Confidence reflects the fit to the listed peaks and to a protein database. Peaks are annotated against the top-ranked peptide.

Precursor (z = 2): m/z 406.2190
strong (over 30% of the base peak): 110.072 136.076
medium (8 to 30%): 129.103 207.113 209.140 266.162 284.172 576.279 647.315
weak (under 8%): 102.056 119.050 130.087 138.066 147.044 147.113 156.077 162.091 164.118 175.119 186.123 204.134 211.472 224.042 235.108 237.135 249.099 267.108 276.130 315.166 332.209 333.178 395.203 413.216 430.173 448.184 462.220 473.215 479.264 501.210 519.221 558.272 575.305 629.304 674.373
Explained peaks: 102.056 (immonium E), 110.072 (immonium H), 129.103 (y1-18), 130.087 (y1-17), 147.113 (y1), 186.123 (y2-18), 204.134 (y2), 209.140 (a2), 237.135 (b2), 315.166 (y3-18), 332.209 (b3-18), 333.178 (y3), 462.220 (y4), 479.264 (b4), 558.272 (y5-17), 575.305 (y5), 647.315 (b6-18), 674.373 (y6)
Shortlist:
- HVLEEGK (prob. 99%)
PTMs: none
Calculated monoisotopic mass: 810.4236 Da
Precursor error: -0.1 ppm
Matched intensity: 34%
Backbone bonds with an ion: 6 of 6
Order not fixed by the main ion series: none

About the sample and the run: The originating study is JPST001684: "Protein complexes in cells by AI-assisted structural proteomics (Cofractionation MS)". The sample derives from Bacillus subtilis subsp. subtilis str. 168. The sample: strain: 168. The peptides result from digestion with trypsin. MS instrument: Q Exactive.